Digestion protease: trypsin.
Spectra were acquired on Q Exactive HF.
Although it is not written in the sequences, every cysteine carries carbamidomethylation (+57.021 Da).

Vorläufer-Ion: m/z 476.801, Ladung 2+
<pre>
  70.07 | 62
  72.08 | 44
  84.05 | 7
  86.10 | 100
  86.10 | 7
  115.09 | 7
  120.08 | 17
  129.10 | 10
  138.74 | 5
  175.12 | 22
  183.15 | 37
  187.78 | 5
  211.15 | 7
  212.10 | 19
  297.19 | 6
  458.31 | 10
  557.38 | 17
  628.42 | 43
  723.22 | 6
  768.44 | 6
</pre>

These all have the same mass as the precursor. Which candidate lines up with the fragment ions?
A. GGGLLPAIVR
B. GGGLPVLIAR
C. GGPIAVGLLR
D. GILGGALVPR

Choice C, GGPIAVGLLR. Matches among the b and y ions: 2 for A, 1 for B, 5 for C and 1 for D.

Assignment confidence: 0.99
Peak identities:
m/z 70.07: imm. P
m/z 72.08: imm. V
m/z 86.10: imm. L/I
m/z 175.12: y1
m/z 183.15: int(PI-CO)
m/z 211.15: int(PI)
m/z 212.10: b3
m/z 458.31: y4
m/z 557.38: y5
m/z 628.42: y6